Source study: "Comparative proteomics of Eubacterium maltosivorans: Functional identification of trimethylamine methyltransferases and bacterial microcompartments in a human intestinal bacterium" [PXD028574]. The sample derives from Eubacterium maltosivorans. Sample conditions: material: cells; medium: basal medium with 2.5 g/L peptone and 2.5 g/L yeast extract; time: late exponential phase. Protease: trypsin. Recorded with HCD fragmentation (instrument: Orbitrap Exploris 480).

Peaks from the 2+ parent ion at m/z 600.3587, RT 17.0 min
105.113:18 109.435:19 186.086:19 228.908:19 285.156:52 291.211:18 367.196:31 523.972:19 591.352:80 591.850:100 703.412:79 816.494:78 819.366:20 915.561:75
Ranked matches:
  QGVVLTELGRK	0.90
Mods: none
Elemental formula: C52H94N16O16
Matched intensity: 82%
Cleavages seen: 4 of 10
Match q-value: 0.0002
Taxon: Eubacterium maltosivorans
Neutral mass: 1198.703 Da
Peak annotations: 186.086 = b2; 285.156 = b3; 367.196 = b4-NH3; 591.352 = p-H2O²⁺; 591.850 = p-NH3²⁺; 703.412 = y6; 816.494 = y7; 915.561 = y8